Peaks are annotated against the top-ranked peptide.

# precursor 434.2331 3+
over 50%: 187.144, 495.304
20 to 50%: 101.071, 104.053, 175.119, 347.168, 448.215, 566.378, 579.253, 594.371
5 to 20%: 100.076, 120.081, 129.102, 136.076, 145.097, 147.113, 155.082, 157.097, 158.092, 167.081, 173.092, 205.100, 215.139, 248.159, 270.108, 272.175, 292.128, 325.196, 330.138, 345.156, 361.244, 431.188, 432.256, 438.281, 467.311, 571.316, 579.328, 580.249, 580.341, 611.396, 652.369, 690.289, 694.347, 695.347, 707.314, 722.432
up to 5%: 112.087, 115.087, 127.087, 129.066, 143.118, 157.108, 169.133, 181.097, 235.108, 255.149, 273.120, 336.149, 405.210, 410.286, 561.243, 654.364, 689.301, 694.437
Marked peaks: 175.119 = y1; 347.168 = y3; 448.215 = y4; 579.253 = y5; 707.314 = y6; 325.196 = b3; 438.281 = b4; 495.304 = b5; 594.371 = b6; 722.432 = b7; 157.108 = y1-18; 158.092 = y1-17; 273.120 = y2-17; 330.138 = y3-17; 431.188 = y4-17; 561.243 = y5-18; 689.301 = y6-18; 690.289 = y6-17; 345.156 = y6-18^2; 410.286 = a4; 467.311 = a5; 566.378 = a6; 694.437 = a7; 129.102 = int(GV-28); 157.097 = int(GV); 101.071 = Q immonium; 104.053 = M immonium; 112.087 = R-17 immonium
Proposed peptide: RPALGVQMTGDR
Chance of being right: 99%
Error: +4.4 ppm
Explained intensity: 63%
Cleavages seen: 8 of 11
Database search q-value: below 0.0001
Taxon: Chlamydomonas reinhardtii
Residues the ladder does not order: R1-A3, G10-D11

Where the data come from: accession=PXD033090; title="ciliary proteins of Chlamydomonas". Organism(s): Chlamydomonas reinhardtii. Cilia isolated by pH shock deciliation and sucrose gradient; RIPA lysis, acetone precipitation, reduction/alkylation, trypsin digestion in SDC; nano-LC C18 (EASY-nLC1200) on Q Exactive HF-X, DDA top 20 HCD; label-free quantification. Sample conditions: strain: 21gr (CC-1690, mt+); genotype: wild type; material: cilia. Protease: trypsin. The experiment used HCD for fragmentation.